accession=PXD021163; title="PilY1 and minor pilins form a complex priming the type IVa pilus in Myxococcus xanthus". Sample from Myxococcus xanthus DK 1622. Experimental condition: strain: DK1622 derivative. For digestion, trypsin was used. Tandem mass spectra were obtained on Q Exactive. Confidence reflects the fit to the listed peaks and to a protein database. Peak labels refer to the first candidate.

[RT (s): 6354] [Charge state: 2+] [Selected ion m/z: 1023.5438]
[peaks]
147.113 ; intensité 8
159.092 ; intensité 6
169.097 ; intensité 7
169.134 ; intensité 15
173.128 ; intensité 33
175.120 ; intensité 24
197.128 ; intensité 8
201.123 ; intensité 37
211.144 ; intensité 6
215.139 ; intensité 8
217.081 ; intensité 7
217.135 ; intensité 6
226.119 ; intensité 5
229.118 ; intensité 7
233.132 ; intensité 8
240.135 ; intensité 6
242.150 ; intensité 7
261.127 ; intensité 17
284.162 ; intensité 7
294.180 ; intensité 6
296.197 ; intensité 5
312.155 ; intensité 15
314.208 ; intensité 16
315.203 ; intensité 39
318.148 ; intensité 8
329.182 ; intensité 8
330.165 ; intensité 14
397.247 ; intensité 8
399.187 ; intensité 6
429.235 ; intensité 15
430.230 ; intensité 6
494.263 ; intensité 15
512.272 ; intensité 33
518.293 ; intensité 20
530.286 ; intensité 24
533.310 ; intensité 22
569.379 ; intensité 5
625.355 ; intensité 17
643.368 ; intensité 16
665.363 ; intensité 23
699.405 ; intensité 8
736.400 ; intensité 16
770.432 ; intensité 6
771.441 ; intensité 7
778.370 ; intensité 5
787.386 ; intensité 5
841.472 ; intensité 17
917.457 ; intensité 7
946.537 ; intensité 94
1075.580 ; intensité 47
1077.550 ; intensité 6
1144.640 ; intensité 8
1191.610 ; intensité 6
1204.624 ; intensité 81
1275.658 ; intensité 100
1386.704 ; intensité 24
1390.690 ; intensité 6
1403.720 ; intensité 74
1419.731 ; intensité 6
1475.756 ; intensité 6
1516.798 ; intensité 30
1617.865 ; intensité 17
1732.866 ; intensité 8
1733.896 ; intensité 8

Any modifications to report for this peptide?
No, none.

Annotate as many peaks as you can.
175.120 → y1 +R
518.293 → y4 +TLE
665.363 → y5 +F
736.400 → y6 +A
946.537 → y8 +PI
1075.580 → y9 +E
1204.624 → y10 +E
1275.658 → y11 +A
1403.720 → y12 +Q
1516.798 → y13 +L
1617.865 → y14 +T
1732.866 → y15 +D
201.123 → b2 +SL
314.208 → b3 +L
429.235 → b4 +D
530.286 → b5 +T
643.368 → b6 +L
1386.704 → y12-NH3
296.197 → b3-H2O
512.272 → b5-H2O
625.355 → b6-H2O
173.128 → a2
197.128 → int(TL-H2O)
211.144 → int(PI)
215.139 → int(TL)
217.081 → int(DT)
229.118 → int(LD)
242.150 → int(LQ)
312.155 → int(LDT-H2O)
330.165 → int(LDT)

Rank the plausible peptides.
{"SLLDTLQAEEPIAFTLER": "very strong, 99%"}